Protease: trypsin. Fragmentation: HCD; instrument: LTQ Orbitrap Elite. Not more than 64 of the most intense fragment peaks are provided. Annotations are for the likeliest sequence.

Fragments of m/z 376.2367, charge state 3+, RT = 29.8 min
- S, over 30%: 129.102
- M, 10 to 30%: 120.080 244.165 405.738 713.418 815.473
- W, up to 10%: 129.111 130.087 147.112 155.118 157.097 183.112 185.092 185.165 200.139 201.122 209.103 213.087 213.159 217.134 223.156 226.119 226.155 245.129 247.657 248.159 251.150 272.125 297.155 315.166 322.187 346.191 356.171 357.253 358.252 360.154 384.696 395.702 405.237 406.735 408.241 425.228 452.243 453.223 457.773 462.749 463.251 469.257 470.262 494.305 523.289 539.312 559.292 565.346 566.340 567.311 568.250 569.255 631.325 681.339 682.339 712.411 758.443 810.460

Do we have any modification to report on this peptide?
None.

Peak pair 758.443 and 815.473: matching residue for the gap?
The spacing comes out at 57.030. That corresponds to glycine (G), residue mass 57.021.

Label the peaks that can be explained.
147.112: y1
244.165: y2
357.253: y3
758.443: y7
815.473: y8
408.241: y8^2
457.773: y9^2
213.159: b2
129.102: y1-H2O
130.087: y1-NH3
226.155: y2-H2O
185.165: a2

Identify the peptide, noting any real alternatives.
VLVGGSTRIPK
Estimated probability: 99%
Other contenders: -

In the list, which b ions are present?
b2.